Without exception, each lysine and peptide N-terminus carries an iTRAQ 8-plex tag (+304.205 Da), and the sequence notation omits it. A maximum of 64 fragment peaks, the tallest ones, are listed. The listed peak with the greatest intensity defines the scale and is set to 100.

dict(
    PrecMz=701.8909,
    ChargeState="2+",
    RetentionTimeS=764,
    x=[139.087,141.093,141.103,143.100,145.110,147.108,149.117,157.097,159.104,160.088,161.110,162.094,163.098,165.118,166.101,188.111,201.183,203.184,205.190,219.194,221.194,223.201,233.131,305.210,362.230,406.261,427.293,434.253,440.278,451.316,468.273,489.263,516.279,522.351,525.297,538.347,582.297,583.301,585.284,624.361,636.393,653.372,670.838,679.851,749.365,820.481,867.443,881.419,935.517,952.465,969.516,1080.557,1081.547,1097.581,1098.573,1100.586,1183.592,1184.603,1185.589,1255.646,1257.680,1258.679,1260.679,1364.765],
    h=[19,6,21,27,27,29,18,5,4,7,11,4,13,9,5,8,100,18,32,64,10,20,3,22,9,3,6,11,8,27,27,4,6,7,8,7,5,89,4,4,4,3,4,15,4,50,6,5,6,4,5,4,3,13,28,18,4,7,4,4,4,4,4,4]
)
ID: YDPSNAK - 99%
Modifications: only the fixed ones
Monoisotopic mass: 1401.7714 Da
Error: -2.9 ppm
Matched intensity: 28%
Backbone bonds with an ion: 5 of 6
Precursor neutral mass: 1401.767 Da
Fragment annotation: 305.21 = whole tag, 440.28 = a1, 451.32 = y1, 468.27 = b1, 522.35 = y2, 583.30 = b2, 636.39 = y3, 749.37 = b4-H2O, 820.48 = y5, 881.42 = b5, 935.52 = y6, 952.47 = b6

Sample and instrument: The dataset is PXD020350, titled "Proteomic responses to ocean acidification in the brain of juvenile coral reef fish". Biological source: Acanthochromis polyacanthus. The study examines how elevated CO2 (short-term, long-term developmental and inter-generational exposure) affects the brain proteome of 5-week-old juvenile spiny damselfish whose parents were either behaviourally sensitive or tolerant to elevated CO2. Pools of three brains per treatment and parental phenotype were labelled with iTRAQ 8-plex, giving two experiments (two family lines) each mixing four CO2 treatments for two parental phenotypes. Sample details: material: whole brain; time: juvenile, 5 weeks old; extract: protein, tryptic peptides, SCX fractionated; mixed channels: control and elevated CO2 (short-term, long-term, inter-generational) for sensitive and tolerant parental phenotypes. The protein sample was treated with trypsin for digestion. The measurements were made on Q Exactive HF.